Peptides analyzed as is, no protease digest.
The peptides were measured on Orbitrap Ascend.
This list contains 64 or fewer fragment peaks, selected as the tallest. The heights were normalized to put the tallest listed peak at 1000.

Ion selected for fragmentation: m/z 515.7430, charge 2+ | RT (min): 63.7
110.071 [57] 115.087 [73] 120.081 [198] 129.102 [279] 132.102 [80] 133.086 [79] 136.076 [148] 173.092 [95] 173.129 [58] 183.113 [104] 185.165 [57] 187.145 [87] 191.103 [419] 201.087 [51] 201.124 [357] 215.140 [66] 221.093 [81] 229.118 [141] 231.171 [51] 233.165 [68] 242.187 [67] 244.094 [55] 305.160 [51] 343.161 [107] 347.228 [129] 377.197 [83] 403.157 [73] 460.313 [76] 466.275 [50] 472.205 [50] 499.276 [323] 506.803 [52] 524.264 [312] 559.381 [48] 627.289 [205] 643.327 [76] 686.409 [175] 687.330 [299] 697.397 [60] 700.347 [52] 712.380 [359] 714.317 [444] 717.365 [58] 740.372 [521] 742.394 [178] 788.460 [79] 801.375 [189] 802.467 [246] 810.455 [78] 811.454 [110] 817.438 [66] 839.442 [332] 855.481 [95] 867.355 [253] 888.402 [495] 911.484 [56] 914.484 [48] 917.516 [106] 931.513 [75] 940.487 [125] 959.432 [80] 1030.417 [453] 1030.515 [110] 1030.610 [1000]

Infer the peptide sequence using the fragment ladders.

Since the precursor at m/z 515.7430 has charge 2+, its neutral mass is 1029.471 Da.

y ions in order from the C-terminus, measured from water plus a proton (19.018):
y2 221.093: +202.075 = possibly A + M, or C + V, or D + S
y3 377.197: +156.104 = R
y4 524.264: +147.067 = F
y5 687.330: +163.066 = Y
y6 801.375: +114.045 = N
y7 888.402: +87.027 = S
y8 959.432: +71.030 = A
Between the last y ion and the whole peptide (MH+): 71.05 = A

The steps fix AASNYFR{202.075}, where a mass stands for residues that they leave open.

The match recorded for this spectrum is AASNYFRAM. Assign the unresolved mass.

AM accounts for the 202.075 gap (calc. 202.078).
Whole peptide: calculated 1029.470 Da, measured 1029.471.

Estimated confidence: 99%
Assigned peaks:
  115.087 a(2)
  120.081 imm. F
  136.076 imm. Y
  221.093 y(2)
  377.197 y(3)
  524.264 y(4)
  687.330 y(5)
  801.375 y(6)
  888.402 y(7)
  959.432 y(8)